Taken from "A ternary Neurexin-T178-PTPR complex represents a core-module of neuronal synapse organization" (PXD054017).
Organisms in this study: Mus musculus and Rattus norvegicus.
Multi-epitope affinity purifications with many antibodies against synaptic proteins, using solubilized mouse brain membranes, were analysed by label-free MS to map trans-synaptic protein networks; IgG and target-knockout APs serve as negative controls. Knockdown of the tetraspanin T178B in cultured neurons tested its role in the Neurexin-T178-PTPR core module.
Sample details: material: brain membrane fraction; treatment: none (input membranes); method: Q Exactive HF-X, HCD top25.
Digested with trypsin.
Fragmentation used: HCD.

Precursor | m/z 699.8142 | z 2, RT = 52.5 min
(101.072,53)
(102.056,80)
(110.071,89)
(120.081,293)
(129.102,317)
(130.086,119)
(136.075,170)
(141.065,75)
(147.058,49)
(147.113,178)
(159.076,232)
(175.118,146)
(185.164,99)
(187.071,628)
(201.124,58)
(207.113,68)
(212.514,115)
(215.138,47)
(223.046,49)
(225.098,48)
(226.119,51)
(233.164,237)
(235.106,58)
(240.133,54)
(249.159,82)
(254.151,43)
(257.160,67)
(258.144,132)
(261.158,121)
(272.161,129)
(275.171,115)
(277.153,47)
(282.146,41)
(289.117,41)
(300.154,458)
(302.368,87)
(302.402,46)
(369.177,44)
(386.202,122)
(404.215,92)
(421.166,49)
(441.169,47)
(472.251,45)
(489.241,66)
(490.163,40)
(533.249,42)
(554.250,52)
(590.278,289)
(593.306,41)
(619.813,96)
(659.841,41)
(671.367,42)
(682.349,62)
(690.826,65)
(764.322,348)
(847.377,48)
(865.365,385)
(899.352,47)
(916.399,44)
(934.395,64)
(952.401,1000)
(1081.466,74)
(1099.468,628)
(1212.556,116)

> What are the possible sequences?
GEIFSTC(pam)GEEQK
Chance of being right: 0.90

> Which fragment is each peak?
147.113: y1, 275.171: y2, 404.215: y3, 533.249: y4, 590.278: y5, 764.322: y6, 865.365: y7, 952.401: y8, 1099.468: y9, 1212.556: y10, 187.071: b2, 300.154: b3, 129.102: y1-18, 130.086: y1-17, 257.160: y2-18, 258.144: y2-17, 386.202: y3-18, 934.395: y8-18, 1081.466: y9-18, 282.146: b3-18, 159.076: a2, 272.161: a3, 207.113: int FS-28, 233.164: int IF-28, 235.106: int FS, 261.158: int IF, 490.163: int C(pam)GEE, 101.072: Imm-Q, 102.056: Imm-E, 120.081: Imm-F

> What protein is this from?
Microtubule-actin cross-linking factor 1, isoforms 6/7 (Macf1, Q69ZZ9, Mus musculus), residues 1658 to 1669; it is shared, with other genes numbering 1.